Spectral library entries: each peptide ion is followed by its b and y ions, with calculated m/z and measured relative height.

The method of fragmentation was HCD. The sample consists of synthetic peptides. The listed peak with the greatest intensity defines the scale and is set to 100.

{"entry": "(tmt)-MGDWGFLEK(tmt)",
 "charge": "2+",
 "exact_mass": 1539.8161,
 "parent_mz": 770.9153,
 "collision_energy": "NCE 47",
 "mass": [361.211, 376.276, 418.232, 505.318, 533.259, 618.402, 719.338, 765.471, 776.360, 822.492, 923.428, 1008.572, 1036.512, 1165.555],
 "relInt": [25, 39, 14, 16, 100, 9, 9, 3, 22, 7, 10, 4, 3, 1],
 "ion": ["b1", "y1", "b2", "y2", "b3", "y3", "b4", "y4", "b5", "y5", "b6", "y6", "b7", "b8"]}

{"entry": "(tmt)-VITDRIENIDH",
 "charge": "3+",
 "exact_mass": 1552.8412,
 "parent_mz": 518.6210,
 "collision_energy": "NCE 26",
 "mass": [156.077, 271.104, 329.239, 407.753, 442.323, 448.733, 498.231, 528.816, 585.838, 627.273, 642.380, 658.397, 699.893, 740.357],
 "relInt": [23, 4, 1, 2, 1, 4, 1, 3, 9, 1, 8, 5, 100, 1],
 "ion": ["y1", "y2", "b1", "b5(2+)", "b2", "y7(2+)", "y4", "b7(2+)", "b8(2+)", "y5", "b9(2+)", "b4", "b10(2+)", "y6"]}

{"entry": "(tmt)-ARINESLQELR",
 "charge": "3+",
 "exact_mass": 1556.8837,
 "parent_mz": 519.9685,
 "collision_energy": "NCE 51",
 "mass": [175.119, 229.158, 288.203, 301.207, 342.721, 407.243, 417.246, 450.759, 457.308, 507.301, 545.304, 570.393, 629.349, 658.388, 684.435, 745.420, 813.478, 874.463, 900.510, 988.506, 1013.594, 1101.590],
 "relInt": [100, 18, 65, 27, 8, 24, 8, 35, 5, 8, 15, 4, 2, 11, 3, 15, 9, 6, 11, 8, 4, 3],
 "ion": ["y1", "b2(2+)", "y2", "b1", "b4(2+)", "b5(2+)", "y3", "b6(2+)", "b2", "b7(2+)", "y4", "b3", "y10(2+)", "y5", "b4", "y6", "b5", "y7", "b6", "y8", "b7", "y9"]}

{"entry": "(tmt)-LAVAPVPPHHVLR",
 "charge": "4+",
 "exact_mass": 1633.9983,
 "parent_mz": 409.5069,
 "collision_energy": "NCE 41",
 "mass": [175.119, 262.669, 288.203, 331.198, 343.254, 379.725, 387.271, 414.291, 428.251, 513.360, 524.330, 584.397, 661.389, 758.442, 855.495],
 "relInt": [18, 13, 6, 31, 44, 17, 15, 100, 17, 52, 41, 19, 14, 17, 8],
 "ion": ["y1", "y4(2+)", "y2", "y5(2+)", "b1", "y6(2+)", "y3", "b2", "y7(2+)", "b3", "y4", "b4", "y5", "y6", "y7"]}

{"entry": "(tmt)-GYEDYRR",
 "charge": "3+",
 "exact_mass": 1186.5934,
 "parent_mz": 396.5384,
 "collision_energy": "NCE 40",
 "mass": [166.114, 175.119, 247.645, 287.192, 305.159, 331.220, 369.680, 450.255, 494.283, 579.298, 694.325],
 "relInt": [5, 80, 100, 44, 4, 5, 2, 24, 2, 14, 18],
 "ion": ["y2(2+)", "y1", "y3(2+)", "b1", "y4(2+)", "y2", "y5(2+)", "b2", "y3", "b3", "b4"]}

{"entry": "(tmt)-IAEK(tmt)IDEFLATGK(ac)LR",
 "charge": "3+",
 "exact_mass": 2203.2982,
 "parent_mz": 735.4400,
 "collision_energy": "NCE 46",
 "mass": [175.119, 288.203, 343.254, 414.291, 450.800, 458.309, 507.342, 515.330, 543.334, 564.855, 616.378, 629.376, 687.415, 702.911, 759.453, 794.971, 800.499, 900.592, 947.567, 1076.610, 1191.637, 1304.721],
 "relInt": [100, 12, 67, 29, 15, 3, 4, 24, 27, 63, 14, 33, 15, 18, 4, 2, 10, 3, 14, 27, 8, 4],
 "ion": ["y1", "y2", "b1", "b2", "b4(2+)", "y3", "b5(2+)", "y4", "b3", "b6(2+)", "y5", "b7(2+)", "y6", "b8(2+)", "b9(2+)", "b10(2+)", "y7", "b4", "y8", "y9", "y10", "y11"]}

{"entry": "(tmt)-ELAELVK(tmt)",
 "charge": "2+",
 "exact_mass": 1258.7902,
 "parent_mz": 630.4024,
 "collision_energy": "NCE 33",
 "mass": [359.213, 376.276, 472.297, 475.344, 543.334, 588.428, 672.377, 717.471, 785.461, 788.508, 884.529, 901.592],
 "relInt": [100, 95, 49, 41, 31, 28, 32, 16, 23, 22, 17, 17],
 "ion": ["b1", "y1", "b2", "y2", "b3", "y3", "b4", "y4", "b5", "y5", "b6", "y6"]}

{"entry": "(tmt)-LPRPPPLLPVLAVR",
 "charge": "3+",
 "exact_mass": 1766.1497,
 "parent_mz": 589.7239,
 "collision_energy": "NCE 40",
 "mass": [175.119, 274.187, 298.708, 327.719, 343.254, 345.224, 347.234, 384.261, 395.760, 444.287, 458.309, 489.329, 500.829, 537.855, 557.377, 586.382, 596.408, 605.897, 654.430, 655.432, 711.974, 712.959, 747.492, 767.514, 797.026, 880.598, 977.651, 1000.651, 1074.703, 1113.735, 1171.756, 1309.856],
 "relInt": [94, 4, 32, 9, 62, 7, 4, 1, 7, 11, 20, 4, 36, 23, 83, 15, 11, 31, 100, 98, 23, 23, 17, 22, 5, 15, 42, 11, 24, 21, 58, 4],
 "ion": ["y1", "y2", "b3(2+)", "y6(2+)", "b1", "y3", "b4(2+)", "y7(2+)", "b5(2+)", "b6(2+)", "y4", "y9(2+)", "b7(2+)", "y10(2+)", "y5", "y11(2+)", "b3", "b9(2+)", "y6", "b10(2+)", "b11(2+)", "y13(2+)", "b12(2+)", "y7", "b13(2+)", "y8", "y9", "b7", "y10", "b8", "y11", "b10"]}

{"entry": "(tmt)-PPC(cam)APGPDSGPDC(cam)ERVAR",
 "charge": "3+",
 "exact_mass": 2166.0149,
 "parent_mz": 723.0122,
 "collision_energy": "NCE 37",
 "mass": [175.119, 246.156, 251.166, 345.224, 395.703, 501.326, 501.743, 530.254, 573.770, 584.306, 655.344, 679.810, 756.847, 790.399, 809.418, 872.380, 911.906, 920.907, 961.440, 996.959, 1021.497, 1146.532, 1377.631],
 "relInt": [33, 4, 9, 5, 42, 4, 5, 4, 100, 16, 51, 6, 19, 8, 14, 4, 6, 20, 8, 8, 24, 8, 5],
 "ion": ["y1", "y2", "y4(2+)", "y3", "y6(2+)", "y4", "y8(2+)", "y9(2+)", "y10(2+)", "b3", "b4", "y12(2+)", "y14(2+)", "y6", "b6", "y16(2+)", "b15(2+)", "y17(2+)", "b16(2+)", "b17(2+)", "b8", "y10", "b12"]}